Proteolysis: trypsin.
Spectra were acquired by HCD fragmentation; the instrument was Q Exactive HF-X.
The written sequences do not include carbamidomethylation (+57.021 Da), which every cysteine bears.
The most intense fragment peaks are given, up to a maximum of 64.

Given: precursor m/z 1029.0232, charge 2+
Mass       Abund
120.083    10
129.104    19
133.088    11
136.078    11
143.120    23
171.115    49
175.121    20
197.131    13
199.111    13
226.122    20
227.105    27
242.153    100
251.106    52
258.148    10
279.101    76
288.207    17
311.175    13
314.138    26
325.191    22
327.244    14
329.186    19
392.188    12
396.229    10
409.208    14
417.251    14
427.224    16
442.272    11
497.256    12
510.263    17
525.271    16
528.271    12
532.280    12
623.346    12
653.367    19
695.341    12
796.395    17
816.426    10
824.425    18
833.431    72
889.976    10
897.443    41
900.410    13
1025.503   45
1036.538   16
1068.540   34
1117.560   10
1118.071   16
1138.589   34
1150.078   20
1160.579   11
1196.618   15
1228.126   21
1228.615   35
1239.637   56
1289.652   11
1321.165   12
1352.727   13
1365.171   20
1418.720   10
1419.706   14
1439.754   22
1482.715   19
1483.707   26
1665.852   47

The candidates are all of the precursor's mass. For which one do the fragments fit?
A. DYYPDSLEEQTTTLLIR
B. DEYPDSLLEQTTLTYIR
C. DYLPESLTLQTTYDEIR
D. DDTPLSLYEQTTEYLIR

Candidate C.

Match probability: 99%
Ions assigned:
  242.153 LQ internal
  279.101 b2
  833.431 y14++
  1239.637 y10
  251.106 a2
  1665.852 y14
  1025.503 y8
  897.443 y7
  1138.589 y9
  227.105 PE internal
  314.138 PES internal
  1439.754 y12
  175.121 y1
  824.425 y14-H2O++
  288.207 y2
  796.395 y6
  427.224 LPES internal
  417.251 y3
  1352.727 y11
  199.111 PE-CO internal
  392.188 b3
  695.341 y5
  528.271 PESLT internal
  532.280 y4
  136.078 Y immonium
  889.976 y15++